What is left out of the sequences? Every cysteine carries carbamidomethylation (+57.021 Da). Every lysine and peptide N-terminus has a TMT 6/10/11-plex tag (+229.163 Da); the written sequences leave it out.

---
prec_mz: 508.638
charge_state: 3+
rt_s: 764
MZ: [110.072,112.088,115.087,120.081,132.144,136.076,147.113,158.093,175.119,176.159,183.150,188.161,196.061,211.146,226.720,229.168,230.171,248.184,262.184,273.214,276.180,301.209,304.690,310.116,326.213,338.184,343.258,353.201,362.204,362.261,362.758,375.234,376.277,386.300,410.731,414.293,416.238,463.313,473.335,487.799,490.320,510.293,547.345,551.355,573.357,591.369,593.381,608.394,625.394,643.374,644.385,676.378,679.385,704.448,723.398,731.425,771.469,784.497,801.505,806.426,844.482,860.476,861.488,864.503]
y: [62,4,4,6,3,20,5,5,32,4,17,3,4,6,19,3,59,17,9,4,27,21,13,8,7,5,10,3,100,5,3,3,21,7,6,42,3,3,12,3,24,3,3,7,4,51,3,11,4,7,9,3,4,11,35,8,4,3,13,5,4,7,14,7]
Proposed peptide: AIHGDPLTNK
Conf.: 0.90
PTMs: only the fixed ones
Elemental formula: C62[13C]8H116N16[15N]2O19
Cleavages seen: 9 of 9
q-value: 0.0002
Neutral mass: 1522.892 Da
Interpreted peaks:
376.277 → y1+
490.320 → y2+
591.369 → y3+
704.448 → y4+
801.505 → y5+
301.209 → b1+
414.293 → b2+
551.355 → b3+
276.180 → b3++
304.690 → b4++
723.398 → b5+
362.204 → b5++
410.731 → b6++
573.357 → y3-H2O+
353.201 → b5-H2O++
273.214 → a1+
386.300 → a2+
183.150 → internal PL-CO
211.146 → internal PL
310.116 → internal HGD
110.072 → imm. H
230.171 → intact tag

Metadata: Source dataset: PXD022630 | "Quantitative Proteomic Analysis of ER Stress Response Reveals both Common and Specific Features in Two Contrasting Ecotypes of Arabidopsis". Species: Arabidopsis thaliana. Conditions of this sample: material: whole seedlings. Protease: trypsin. Spectra were recorded on Q Exactive using HCD fragmentation.